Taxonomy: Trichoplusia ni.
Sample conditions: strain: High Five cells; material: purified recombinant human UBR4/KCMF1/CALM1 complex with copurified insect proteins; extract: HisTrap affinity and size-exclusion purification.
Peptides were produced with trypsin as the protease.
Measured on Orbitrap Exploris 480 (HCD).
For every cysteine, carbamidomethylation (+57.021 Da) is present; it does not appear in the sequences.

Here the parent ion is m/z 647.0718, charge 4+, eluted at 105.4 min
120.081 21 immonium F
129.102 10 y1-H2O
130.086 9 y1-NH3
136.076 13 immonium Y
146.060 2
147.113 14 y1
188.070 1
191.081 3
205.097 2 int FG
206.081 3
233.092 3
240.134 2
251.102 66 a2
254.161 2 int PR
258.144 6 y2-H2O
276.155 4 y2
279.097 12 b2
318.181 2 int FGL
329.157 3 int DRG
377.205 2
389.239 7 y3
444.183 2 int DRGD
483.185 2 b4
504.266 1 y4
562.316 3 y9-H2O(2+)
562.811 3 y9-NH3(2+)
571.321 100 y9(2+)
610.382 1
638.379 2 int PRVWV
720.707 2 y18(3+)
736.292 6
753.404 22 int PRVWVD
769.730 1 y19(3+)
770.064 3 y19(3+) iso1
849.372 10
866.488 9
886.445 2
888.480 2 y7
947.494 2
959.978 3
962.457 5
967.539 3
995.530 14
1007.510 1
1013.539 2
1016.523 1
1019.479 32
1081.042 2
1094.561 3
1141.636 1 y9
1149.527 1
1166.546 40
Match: DYFGLLYEDRGDPRVWVDLEK (confidence 0.90)
Modifications: none | Formula: C119H173N29O36 | Theoretical neutral mass: 2584.2598 Da | Matched intensity: 67% | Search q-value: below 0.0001 | Protein match: Protein 4.1 homolog isoform X1 (LOC113494423, A0A7E5VJS5) | Location: 70-90 | Observed mass: 2584.258 Da | Order not shown by the fragments: D1-Y2, L5-D12, P13-R14, V15-V17